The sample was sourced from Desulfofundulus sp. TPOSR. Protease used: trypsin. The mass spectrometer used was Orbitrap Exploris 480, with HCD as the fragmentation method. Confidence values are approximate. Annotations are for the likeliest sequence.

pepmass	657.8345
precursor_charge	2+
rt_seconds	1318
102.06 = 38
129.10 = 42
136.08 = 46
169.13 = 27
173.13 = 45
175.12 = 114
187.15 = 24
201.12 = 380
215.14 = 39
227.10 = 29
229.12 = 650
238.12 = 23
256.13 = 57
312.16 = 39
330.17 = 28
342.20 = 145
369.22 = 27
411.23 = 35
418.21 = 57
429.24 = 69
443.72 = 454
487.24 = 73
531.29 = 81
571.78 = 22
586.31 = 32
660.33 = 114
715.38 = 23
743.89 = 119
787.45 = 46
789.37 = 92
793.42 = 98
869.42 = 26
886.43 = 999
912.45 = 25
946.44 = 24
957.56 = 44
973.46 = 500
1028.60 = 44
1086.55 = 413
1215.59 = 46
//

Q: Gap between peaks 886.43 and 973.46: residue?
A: Gap 87.03: serine (S), residue mass 87.03.

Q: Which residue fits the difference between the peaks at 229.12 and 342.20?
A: Peak-to-peak difference 113.08; matches leucine or isoleucine (L/I), residue mass 113.08.

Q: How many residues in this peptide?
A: The peptide has 11 residues.

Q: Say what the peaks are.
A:
- 102.06: imm. E
- 175.12: y1
- 201.12: a2
- 227.10: internal PE
- 229.12: b2
- 312.16: internal ELS-H2O
- 330.17: internal ELS
- 342.20: b3
- 411.23: b4-H2O
- 418.21: y3
- 429.24: b4
- 443.72: y7++
- 487.24: y8++
- 531.29: y4
- 660.33: y5
- 789.37: y6
- 886.43: y7
- 973.46: y8
- 1086.55: y9
- 1215.59: y10

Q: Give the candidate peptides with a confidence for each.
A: VELSPEEIQDR, probability 99%

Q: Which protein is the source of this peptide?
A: Dihydroxy-acid dehydratase (ilvD, A0A1M6E5L9, Desulfofundulus thermosubterraneus), residues 509 to 519.

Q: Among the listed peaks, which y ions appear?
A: y1, y3, y4, y5, y6, y7, y8, y9 and y10.

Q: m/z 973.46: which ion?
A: Ion y8 is the peak at m/z 973.46: the last 8 residues (SPEEIQDR), charge 1+.